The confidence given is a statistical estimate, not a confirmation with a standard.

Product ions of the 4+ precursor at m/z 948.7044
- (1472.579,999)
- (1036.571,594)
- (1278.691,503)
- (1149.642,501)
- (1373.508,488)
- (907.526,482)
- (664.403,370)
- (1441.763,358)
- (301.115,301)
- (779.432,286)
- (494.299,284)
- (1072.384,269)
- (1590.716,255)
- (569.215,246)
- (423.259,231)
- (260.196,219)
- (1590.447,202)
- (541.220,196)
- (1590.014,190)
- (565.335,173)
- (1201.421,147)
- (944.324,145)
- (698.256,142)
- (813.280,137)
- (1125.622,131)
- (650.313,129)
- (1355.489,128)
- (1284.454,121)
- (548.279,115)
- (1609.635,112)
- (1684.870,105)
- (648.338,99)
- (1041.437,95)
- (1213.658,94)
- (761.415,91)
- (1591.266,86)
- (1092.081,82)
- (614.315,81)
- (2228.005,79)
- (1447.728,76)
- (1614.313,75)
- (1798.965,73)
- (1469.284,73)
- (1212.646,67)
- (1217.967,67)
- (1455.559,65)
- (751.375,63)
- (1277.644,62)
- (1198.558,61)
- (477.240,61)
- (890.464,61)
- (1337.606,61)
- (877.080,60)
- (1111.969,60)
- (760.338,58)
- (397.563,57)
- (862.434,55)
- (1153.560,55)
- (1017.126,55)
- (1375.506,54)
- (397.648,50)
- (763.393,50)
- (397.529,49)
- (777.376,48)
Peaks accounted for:
m/z 1472.579: b13+
m/z 1036.571: y9+
m/z 1278.691: y11+
m/z 1149.642: y10+
m/z 1373.508: b12+
m/z 907.526: y8+
m/z 664.403: y6+
m/z 1441.763: y12+
m/z 301.115: b3+
m/z 779.432: y7+
m/z 494.299: y4+
m/z 1072.384: b9+
m/z 569.215: b5+
m/z 423.259: y3+
m/z 260.196: y2+
m/z 541.220: a5+
m/z 565.335: y5+
m/z 1201.421: b10+
m/z 944.324: b8+
m/z 698.256: b6+
m/z 813.280: b7+
m/z 1355.489: b12-H2O+
m/z 1284.454: b11-H2O+
m/z 1609.635: b14+
m/z 1684.870: y14+
m/z 761.415: y7-H2O+
m/z 1092.081: y20++
m/z 1455.559: b13-NH3+
m/z 1111.969: b21++
Putative peptide: NADMHEDMQETAVHTAAAALDKYEIEKDVAAYIK (0.99)
Mods: none; Error: +1.8 ppm; Explained intensity: 73%; Bond coverage: 23 of 33; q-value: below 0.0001; From protein: Probable dynein light chain (Q94748); Location: 10-43; Taxon: Schistosoma mansoni; Order not fixed by the main ion series: N1-D3, M4-H5, T11-A12, T15-L20, I33-K34

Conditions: This sample is of Schistosoma mansoni origin. The sample: material: esophageal fragment; time: adult, 45 days after mouse infection. For digestion, trypsin was used.